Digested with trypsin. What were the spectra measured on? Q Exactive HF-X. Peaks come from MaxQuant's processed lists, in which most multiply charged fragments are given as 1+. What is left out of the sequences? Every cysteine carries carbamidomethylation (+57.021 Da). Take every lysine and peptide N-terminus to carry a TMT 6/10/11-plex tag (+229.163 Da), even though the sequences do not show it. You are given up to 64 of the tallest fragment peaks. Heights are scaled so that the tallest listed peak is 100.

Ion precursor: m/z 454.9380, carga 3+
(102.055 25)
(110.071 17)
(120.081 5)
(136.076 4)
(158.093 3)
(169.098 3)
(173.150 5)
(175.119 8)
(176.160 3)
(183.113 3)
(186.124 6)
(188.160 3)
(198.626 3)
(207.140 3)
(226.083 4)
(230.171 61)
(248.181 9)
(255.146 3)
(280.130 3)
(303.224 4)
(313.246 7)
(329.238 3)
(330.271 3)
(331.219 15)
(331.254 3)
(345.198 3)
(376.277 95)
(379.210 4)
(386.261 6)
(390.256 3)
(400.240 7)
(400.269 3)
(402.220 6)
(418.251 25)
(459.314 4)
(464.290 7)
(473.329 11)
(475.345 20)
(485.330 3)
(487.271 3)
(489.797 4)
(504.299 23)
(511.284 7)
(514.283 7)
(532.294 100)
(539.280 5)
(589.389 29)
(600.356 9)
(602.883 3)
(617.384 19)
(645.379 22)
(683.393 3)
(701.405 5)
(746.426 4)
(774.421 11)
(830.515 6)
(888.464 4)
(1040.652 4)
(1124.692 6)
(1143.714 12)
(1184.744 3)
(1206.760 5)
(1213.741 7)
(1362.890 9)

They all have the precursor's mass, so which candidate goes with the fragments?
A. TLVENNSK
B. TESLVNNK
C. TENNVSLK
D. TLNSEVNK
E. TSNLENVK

The peptide is TSNLENVK (E).

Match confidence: 0.99
Peak assignments:
532.294	b3
376.277	y1
230.171	cleaved tag
589.389	y3
418.251	b2
102.055	immonium E
504.299	a3
645.379	b4
475.345	y2
617.384	a4
331.219	b1
774.421	b5
400.240	b2-H2O
514.283	b3-H2O
701.405	y4-NH3
888.464	b6
746.426	a5
303.224	a1
390.256	a2